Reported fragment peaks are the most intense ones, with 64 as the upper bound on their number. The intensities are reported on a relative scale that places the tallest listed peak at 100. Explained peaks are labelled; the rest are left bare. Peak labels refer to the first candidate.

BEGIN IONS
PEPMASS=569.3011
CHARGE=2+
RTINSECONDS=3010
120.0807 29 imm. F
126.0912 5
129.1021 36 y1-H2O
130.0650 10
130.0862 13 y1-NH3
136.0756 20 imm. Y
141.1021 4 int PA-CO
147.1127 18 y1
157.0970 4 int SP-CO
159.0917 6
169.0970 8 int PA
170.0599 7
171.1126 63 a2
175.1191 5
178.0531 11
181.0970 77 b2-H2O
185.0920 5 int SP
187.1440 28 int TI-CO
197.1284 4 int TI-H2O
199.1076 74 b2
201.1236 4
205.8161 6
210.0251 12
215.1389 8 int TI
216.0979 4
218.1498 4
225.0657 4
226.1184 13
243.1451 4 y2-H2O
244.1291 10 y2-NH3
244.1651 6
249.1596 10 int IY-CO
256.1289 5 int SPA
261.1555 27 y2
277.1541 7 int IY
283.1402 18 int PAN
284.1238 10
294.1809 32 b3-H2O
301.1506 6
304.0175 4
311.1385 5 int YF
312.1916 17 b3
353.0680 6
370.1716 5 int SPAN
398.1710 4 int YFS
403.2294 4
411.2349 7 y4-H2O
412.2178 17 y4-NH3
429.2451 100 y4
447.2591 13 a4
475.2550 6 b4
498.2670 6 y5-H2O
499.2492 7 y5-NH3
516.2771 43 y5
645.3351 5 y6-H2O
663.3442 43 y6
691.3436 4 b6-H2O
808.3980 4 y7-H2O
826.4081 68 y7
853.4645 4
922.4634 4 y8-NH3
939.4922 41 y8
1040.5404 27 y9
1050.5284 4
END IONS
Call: PTIYFSPANK, probability 99%
Modified residues: none; Monoisotopic mass: 1136.5866 Da; Protein's organism: Homo sapiens; Observed mass: 1136.588 Da; Specificity: one end was not made by the enzyme; Order not shown by the fragments: P7-A8

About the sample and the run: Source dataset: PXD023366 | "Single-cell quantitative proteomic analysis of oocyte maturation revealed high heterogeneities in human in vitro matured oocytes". Organism(s): Homo sapiens. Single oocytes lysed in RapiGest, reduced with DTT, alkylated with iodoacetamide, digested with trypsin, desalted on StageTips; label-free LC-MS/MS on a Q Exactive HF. Recorded for this sample: material: oocyte (single cell); time: metaphase II; treatment: in vitro maturation. Cleavage enzyme: trypsin. How were the spectra acquired? On Q Exactive HF, using HCD.